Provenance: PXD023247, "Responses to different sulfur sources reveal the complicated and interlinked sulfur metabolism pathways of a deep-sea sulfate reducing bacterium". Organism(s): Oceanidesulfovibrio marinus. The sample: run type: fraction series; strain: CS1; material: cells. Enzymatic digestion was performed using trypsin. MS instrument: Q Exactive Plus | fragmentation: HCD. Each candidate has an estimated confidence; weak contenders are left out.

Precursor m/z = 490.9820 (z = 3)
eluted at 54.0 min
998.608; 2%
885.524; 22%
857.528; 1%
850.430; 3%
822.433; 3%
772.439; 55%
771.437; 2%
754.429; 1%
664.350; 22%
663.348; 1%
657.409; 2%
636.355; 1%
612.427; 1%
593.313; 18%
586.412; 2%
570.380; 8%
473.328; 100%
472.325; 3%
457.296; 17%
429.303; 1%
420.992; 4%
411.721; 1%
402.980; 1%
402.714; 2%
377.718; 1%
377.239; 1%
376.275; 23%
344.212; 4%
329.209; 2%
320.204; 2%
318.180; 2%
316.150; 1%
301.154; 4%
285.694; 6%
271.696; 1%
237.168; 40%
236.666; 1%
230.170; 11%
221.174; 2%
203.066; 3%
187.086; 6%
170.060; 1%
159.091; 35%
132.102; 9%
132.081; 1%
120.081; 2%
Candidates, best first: {"(tmt)-NILSDLLPK(tmt)": "secure"}
Modified residues: a TMT 6/10/11-plex tag on the N-terminus and a TMT 6/10/11-plex tag on K9; Formula: C62[13C]8H121N13[15N]2O18; Monoisotopic mass: 1469.9223 Da; Explained intensity: 68%; Protein match: Triosephosphate isomerase (tpiA, A0ABX6NBZ8); Location: 194-202; Protein's organism: Oceanidesulfovibrio marinus; Measured neutral mass: 1469.924 Da
Fragment matches: 203.066 is int. SD; 230.170 is whole tag; 237.168 is y2++; 316.150 is int. LSD; 344.212 is b1; 376.275 is y1; 429.303 is a2; 457.296 is b2; 473.328 is y2; 570.380 is b3; 586.412 is y3; 657.409 is b4; 754.429 is b5-H2O; 772.439 is b5; 857.528 is a6; 885.524 is b6; 998.608 is b7